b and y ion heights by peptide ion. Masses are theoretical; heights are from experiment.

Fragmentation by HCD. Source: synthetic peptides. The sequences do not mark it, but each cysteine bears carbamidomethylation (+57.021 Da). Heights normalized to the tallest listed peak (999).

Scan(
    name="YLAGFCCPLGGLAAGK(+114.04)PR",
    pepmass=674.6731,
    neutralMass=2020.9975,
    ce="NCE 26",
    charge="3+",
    peaks={175.119: (10, "y1"), 272.172: (280, "y2"), 277.155: (350, "b2"), 286.169: (40, "y4^2"), 321.688: (110, "y5^2"), 348.192: (100, "b3"), 357.206: (170, "y6^2"), 405.213: (30, "b4"), 413.748: (50, "y7^2"), 470.770: (50, "y9^2"), 514.310: (90, "y3"), 552.282: (70, "b5"), 571.331: (829, "y4"), 575.838: (150, "y11^2"), 642.368: (939, "y5"), 655.854: (120, "y12^2"), 712.312: (70, "b6"), 713.405: (999, "y6"), 735.869: (140, "y13^2"), 809.403: (60, "y14^2"), 826.489: (90, "y7"), 837.914: (190, "y15^2"), 872.343: (270, "b7"), 873.432: (529, "y16^2"), 883.511: (160, "y8"), 929.974: (40, "y17^2"), 940.532: (480, "y9"), 969.396: (40, "b8"), 1053.616: (30, "y10"), 1082.480: (90, "b9"), 1139.501: (40, "b10"), 1150.669: (190, "y11"), 1196.523: (480, "b11"), 1309.607: (70, "b12"), 1380.644: (20, "b13")}
)

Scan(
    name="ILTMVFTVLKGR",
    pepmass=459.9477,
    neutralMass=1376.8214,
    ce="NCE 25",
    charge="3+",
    peaks={175.119: (30, "y1"), 227.175: (190, "b2"), 232.140: (30, "y2"), 328.223: (20, "b3"), 337.221: (30, "y6^2"), 360.235: (40, "y3"), 410.756: (110, "y7^2"), 460.290: (260, "y8^2"), 473.319: (70, "y4"), 525.810: (190, "y9^2"), 572.388: (60, "y5"), 576.334: (999, "y10^2"), 632.876: (260, "y11^2"), 673.436: (120, "y6"), 820.504: (180, "y7"), 919.572: (110, "y8"), 1050.613: (10, "y9")}
)

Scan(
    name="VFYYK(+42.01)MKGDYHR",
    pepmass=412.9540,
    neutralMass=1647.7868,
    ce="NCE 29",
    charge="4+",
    peaks={156.593: (20, "y2^2"), 175.119: (220, "y1"), 238.124: (100, "y3^2"), 247.144: (90, "b2"), 312.178: (90, "y2"), 324.148: (30, "y5^2"), 388.196: (80, "y6^2"), 413.869: (80, "y9^3"), 453.716: (100, "y7^2"), 468.224: (70, "y10^3"), 475.241: (280, "y3"), 530.270: (30, "b8^2"), 538.769: (789, "y8^2"), 590.268: (60, "y4"), 620.301: (999, "y9^2"), 647.290: (430, "y5"), 701.832: (280, "y10^2"), 775.385: (320, "y6"), 906.425: (370, "y7"), 1076.531: (50, "y8")}
)

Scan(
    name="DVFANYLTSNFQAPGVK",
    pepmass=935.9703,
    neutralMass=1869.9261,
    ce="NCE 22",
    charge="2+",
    peaks={147.113: (80, "y1"), 215.103: (70, "b2"), 246.181: (10, "y2"), 303.203: (30, "y3"), 362.171: (210, "b3"), 400.255: (999, "y4"), 433.208: (150, "b4"), 471.293: (340, "y5"), 547.251: (120, "b5"), 599.351: (120, "y6"), 710.314: (320, "b6"), 719.870: (30, "y13^2"), 746.420: (120, "y7"), 755.388: (50, "y14^2"), 823.398: (150, "b7"), 828.923: (140, "y15^2"), 860.462: (140, "y8"), 924.446: (80, "b8"), 947.495: (350, "y9"), 1011.478: (20, "b9"), 1048.542: (539, "y10"), 1125.521: (20, "b10"), 1161.626: (410, "y11"), 1272.589: (60, "b11"), 1324.690: (160, "y12"), 1400.648: (40, "b12"), 1438.733: (140, "y13"), 1471.685: (160, "b13"), 1509.770: (50, "y14"), 1724.828: (10, "b16")}
)

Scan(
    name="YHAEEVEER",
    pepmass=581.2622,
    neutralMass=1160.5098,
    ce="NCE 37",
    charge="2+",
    peaks={175.119: (220, "y1"), 301.130: (939, "b2"), 304.162: (320, "y2"), 372.167: (140, "b3"), 433.204: (30, "y3"), 499.731: (400, "y8^2"), 501.209: (20, "b4"), 532.273: (130, "y4"), 630.252: (20, "b5"), 661.315: (150, "y5"), 790.358: (310, "y6"), 861.395: (999, "y7"), 998.454: (30, "y8")}
)

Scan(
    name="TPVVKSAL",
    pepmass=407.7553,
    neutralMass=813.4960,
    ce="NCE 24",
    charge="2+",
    peaks={132.102: (60, "y1"), 199.108: (130, "b2"), 203.139: (10, "y2"), 298.176: (50, "b3"), 308.705: (40, "y6^2"), 342.208: (30, "b7^2"), 357.231: (999, "y7^2"), 397.245: (20, "b4"), 418.266: (80, "y4"), 517.334: (200, "y5"), 616.403: (290, "y6"), 683.409: (30, "b7"), 713.456: (90, "y7")}
)

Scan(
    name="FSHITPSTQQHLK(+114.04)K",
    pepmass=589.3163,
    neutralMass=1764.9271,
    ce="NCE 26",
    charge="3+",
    peaks={147.113: (82, "y1"), 320.200: (49, "y4^2"), 372.167: (442, "b3"), 389.251: (66, "y2"), 436.219: (33, "b8^2"), 485.251: (262, "b4"), 498.783: (49, "y7^2"), 500.248: (49, "b9^2"), 502.335: (98, "y3"), 542.299: (49, "y8^2"), 564.278: (66, "b10^2"), 586.298: (164, "b5"), 590.825: (803, "y9^2"), 639.394: (180, "y4"), 641.349: (999, "y10^2"), 689.349: (33, "b12^2"), 697.891: (508, "y11^2"), 766.421: (197, "y12^2"), 767.452: (115, "y5"), 770.383: (49, "b7"), 810.418: (115, "b13^2"), 999.489: (49, "b9")}
)

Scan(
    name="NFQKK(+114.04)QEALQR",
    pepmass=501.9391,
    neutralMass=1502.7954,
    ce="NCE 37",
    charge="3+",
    peaks={175.119: (400, "y1"), 208.634: (20, "y3^2"), 262.119: (130, "b2"), 303.178: (350, "y2"), 372.704: (20, "y6^2"), 380.709: (20, "b5^2"), 390.177: (50, "b3"), 416.262: (569, "y3"), 487.299: (999, "y4"), 493.773: (80, "y7^2"), 518.272: (20, "b4"), 557.820: (330, "y8^2"), 616.341: (879, "y5"), 621.849: (50, "y9^2"), 695.383: (110, "y10^2"), 744.400: (909, "y6"), 760.410: (30, "b5"), 986.538: (390, "y7"), 1114.633: (70, "y8")}
)

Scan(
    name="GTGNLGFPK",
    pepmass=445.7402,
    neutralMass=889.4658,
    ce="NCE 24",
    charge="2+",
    peaks={147.113: (70, "y1"), 159.076: (390, "b2"), 244.166: (659, "y2"), 330.141: (50, "b4"), 366.706: (30, "y7^2"), 391.234: (100, "y3"), 417.229: (170, "y8^2"), 443.225: (70, "b5"), 448.255: (599, "y4"), 500.246: (10, "b6"), 561.340: (210, "y5"), 647.315: (50, "b7"), 675.382: (120, "y6"), 732.404: (999, "y7")}
)

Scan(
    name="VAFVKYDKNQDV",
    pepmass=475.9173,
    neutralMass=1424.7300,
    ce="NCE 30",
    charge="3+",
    peaks={118.086: (180, "y1"), 171.113: (519, "b2"), 233.113: (110, "y2"), 318.181: (150, "b3"), 361.172: (70, "y3"), 476.269: (320, "b8^2"), 505.251: (669, "y8^2"), 554.785: (260, "y9^2"), 603.310: (130, "y5"), 628.320: (819, "y10^2"), 654.833: (60, "b11^2"), 663.838: (999, "y11^2"), 718.337: (210, "y6"), 881.400: (460, "y7"), 1009.495: (350, "y8"), 1108.563: (70, "y9")}
)